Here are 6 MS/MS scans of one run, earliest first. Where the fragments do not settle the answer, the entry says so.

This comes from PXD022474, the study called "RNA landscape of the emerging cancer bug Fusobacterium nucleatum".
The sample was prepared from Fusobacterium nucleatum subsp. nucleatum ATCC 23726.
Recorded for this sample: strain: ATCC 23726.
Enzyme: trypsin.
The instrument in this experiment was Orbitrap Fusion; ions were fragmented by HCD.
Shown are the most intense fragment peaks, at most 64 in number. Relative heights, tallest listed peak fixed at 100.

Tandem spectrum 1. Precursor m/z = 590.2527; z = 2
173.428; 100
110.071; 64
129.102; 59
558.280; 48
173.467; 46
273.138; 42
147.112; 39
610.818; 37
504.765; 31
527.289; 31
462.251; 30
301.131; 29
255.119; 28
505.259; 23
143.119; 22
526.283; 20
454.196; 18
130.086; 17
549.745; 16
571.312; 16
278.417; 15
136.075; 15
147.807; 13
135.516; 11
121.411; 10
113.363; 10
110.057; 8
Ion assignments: none made
Peptide call: no confident match
Observed mass: 1178.491 Da

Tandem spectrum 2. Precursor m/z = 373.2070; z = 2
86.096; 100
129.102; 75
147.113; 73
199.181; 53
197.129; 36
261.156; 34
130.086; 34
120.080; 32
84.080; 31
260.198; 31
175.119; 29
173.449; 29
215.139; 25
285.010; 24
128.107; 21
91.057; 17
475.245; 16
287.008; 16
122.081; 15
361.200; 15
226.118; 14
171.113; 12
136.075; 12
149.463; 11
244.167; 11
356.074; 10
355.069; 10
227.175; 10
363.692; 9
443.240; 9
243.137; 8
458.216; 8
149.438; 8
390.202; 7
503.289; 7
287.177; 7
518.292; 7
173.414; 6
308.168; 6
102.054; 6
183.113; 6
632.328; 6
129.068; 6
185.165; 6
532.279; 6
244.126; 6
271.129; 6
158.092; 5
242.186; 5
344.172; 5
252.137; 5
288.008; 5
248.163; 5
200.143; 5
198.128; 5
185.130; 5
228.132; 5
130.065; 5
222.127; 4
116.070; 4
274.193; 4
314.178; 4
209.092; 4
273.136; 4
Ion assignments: none made
Peptide call: unidentified
Observed mass: 744.399 Da

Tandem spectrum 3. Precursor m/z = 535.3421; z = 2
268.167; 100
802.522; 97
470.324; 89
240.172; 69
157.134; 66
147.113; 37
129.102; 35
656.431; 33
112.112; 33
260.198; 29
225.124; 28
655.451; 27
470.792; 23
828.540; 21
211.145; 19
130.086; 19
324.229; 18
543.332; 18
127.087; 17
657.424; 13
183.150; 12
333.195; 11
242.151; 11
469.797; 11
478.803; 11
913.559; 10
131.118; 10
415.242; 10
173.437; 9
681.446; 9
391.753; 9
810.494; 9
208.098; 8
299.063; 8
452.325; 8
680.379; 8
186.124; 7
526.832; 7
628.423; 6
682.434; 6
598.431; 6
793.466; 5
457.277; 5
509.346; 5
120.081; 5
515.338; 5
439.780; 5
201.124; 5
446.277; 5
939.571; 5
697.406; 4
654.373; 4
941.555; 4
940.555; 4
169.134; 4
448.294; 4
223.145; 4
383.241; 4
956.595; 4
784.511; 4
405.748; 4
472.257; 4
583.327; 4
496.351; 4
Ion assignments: none made
Peptide call: unidentified
Observed mass: 1068.670 Da

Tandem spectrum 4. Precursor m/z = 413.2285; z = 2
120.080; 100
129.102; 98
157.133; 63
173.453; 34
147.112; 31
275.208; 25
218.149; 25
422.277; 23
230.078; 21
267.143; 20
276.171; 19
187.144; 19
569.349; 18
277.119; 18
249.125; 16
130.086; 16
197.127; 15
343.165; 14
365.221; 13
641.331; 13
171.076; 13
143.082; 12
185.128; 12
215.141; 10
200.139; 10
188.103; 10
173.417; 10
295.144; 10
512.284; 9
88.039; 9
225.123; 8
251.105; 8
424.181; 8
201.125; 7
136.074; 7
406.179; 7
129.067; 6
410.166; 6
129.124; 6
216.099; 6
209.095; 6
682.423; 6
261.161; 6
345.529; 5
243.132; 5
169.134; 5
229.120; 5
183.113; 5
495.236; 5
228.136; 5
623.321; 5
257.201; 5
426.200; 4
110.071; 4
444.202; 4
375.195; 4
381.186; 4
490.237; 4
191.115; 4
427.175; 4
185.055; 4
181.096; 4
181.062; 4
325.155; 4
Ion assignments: y1 at 147.112; y2 at 218.149; y3 at 365.221; y4 at 512.284; y5 at 641.331; b2 at 185.128; y1-H2O at 129.102; y1-NH3 at 130.086; y2-H2O at 200.139; y2-NH3 at 201.125; y5-H2O at 623.321; a2 at 157.133; imm. F at 120.080
Peptide call: ALEFFAK
Certainty: fairly high
Calculated mass: 824.4432 Da
Precursor error: -1.0 ppm
Observed mass: 824.442 Da

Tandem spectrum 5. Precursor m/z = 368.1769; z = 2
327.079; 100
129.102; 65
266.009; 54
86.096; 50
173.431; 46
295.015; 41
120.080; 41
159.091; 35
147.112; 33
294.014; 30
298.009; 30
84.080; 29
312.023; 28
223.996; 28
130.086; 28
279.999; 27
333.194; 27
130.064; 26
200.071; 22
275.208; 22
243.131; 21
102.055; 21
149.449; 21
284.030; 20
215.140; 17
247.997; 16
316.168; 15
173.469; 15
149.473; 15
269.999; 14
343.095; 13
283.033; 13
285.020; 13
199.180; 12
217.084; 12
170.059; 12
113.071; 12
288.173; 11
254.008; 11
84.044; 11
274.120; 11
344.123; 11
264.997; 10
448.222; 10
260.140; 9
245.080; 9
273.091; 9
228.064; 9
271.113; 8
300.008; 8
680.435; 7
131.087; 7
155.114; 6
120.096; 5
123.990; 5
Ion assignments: none made
Peptide call: no reliable match
Observed mass: 734.339 Da

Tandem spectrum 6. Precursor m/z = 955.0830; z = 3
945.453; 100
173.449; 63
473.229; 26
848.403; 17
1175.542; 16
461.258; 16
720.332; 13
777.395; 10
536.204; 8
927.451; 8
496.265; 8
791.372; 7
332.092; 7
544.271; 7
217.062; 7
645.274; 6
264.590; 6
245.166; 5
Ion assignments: none made
Peptide call: unknown
Observed mass: 2862.227 Da